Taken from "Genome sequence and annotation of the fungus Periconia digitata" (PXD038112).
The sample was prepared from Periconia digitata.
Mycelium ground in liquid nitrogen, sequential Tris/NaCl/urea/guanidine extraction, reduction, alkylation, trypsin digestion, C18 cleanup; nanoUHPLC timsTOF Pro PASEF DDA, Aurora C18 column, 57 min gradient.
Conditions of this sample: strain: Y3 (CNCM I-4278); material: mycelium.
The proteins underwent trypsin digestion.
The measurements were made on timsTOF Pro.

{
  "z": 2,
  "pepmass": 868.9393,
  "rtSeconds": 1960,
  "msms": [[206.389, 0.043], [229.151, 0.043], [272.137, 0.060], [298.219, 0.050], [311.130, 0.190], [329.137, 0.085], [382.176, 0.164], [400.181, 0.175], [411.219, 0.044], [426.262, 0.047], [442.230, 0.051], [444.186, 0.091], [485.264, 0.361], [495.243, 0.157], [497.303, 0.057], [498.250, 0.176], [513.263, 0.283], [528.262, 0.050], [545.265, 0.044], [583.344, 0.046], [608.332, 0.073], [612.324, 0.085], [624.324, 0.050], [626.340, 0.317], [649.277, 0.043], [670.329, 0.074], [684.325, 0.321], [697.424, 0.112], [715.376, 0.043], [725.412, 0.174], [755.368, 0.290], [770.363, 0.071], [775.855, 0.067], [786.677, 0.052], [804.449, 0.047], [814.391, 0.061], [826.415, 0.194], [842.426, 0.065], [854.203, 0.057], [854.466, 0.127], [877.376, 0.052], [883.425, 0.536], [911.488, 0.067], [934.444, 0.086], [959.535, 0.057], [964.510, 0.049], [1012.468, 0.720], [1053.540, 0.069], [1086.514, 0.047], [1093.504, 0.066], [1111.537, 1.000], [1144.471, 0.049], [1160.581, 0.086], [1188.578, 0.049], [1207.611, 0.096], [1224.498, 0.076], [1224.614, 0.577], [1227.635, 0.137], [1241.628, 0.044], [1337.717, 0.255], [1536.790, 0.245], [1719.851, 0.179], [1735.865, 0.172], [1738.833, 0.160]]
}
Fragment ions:
y3	411.219
y4	498.250
y5	684.325
y6	755.368
y7	826.415
y8	883.425
y9	1012.468
y10	1111.537
y11	1224.614
y12	1337.717
y14	1536.790
b3	329.137
b4	400.181
b5	513.263
b6	626.340
b7	725.412
b8	854.466
b9	911.488
b11	1053.540
y10-H2O	1093.504
y11-NH3	1207.611
b3-H2O	311.130
b4-H2O	382.176
b5-H2O	495.243
b6-H2O	608.332
b10-H2O	964.510
a7	697.424
Ranking:
- EAQAILVEGAAWSTYK (confident)
Molecular formula: C79H121N19O25
Mass error: -8.1 ppm
Cleavages seen: 12 of 15
Source protein: GB1/RHD3-type G domain-containing protein (SEY1, A0A9W4U740)
Taxon: Periconia digitata
Precursor neutral mass: 1735.864 Da
Order not shown by the fragments: E1-A2, T14-K16